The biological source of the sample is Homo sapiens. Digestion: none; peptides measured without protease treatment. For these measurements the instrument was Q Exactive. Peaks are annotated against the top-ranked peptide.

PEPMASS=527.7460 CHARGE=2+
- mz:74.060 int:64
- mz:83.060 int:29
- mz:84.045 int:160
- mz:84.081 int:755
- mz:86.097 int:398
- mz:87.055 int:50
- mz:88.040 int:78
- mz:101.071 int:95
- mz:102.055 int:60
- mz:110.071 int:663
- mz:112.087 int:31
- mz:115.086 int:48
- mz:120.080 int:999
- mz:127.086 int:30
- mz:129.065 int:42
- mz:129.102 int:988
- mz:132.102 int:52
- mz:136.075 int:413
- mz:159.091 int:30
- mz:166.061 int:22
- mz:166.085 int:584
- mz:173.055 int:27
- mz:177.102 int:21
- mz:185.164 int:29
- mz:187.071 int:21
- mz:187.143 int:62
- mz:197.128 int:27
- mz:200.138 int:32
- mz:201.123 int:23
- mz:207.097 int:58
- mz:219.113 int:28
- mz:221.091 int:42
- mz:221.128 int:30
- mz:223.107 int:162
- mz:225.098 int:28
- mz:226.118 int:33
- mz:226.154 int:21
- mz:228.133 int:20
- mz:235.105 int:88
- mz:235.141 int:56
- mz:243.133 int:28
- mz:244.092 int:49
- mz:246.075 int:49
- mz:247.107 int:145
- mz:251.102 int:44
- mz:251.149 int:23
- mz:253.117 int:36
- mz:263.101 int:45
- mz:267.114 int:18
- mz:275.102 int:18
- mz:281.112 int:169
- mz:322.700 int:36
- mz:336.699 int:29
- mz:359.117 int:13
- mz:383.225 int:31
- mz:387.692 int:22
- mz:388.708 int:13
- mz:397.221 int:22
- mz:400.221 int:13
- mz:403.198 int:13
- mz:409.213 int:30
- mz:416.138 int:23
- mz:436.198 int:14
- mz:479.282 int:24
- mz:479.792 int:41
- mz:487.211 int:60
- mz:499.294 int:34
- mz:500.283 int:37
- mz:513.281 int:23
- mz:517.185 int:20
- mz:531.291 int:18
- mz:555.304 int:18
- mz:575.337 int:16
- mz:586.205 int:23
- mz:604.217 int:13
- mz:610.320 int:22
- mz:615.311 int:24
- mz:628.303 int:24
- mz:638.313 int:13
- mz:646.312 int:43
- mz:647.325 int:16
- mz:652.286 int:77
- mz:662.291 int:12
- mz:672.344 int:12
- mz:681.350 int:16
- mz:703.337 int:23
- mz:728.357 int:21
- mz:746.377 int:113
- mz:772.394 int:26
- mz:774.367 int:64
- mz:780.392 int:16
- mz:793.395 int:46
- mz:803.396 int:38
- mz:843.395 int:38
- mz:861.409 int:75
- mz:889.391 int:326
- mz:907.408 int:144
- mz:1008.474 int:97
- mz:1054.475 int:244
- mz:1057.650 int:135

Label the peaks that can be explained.
* 166.085 = y1 +F
* 281.112 = y2 +D
* 652.286 = y6
* 780.392 = y7 +K
* 275.102 = b2 +[Gln->pyro-Glu]-QY
* 403.198 = b3 +K
* 531.291 = b4 +K
* 646.312 = b5 +D
* 703.337 = b6 +G
* 774.367 = b7 +A
* 387.692 = b7++
* 889.391 = b8 +D
* 263.101 = y2-H2O
* 513.281 = b4-H2O
* 628.303 = b5-H2O
* 436.198 = b8-H2O++
* 84.045 = a1
* 247.107 = a2
* 746.377 = a7
* 861.409 = a8
* 1054.475 = precursor
* 244.092 = DGA internal
* 359.117 = DGAD internal
* 84.081 = imm. K-NH3
* 88.040 = imm. D
* 101.071 = imm. Q
* 120.080 = imm. F
* 136.075 = imm. Y

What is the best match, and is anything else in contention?
[Gln->pyro-Glu]-QYKKDGADF
Estimated probability: 99%

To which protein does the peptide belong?
Fructose-bisphosphate aldolase C (ALDOC, P09972), residues 137 to 145 (shared; other genes: 1).

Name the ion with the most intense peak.
The peak at m/z 120.080 is imm. F: the immonium ion of phenylalanine.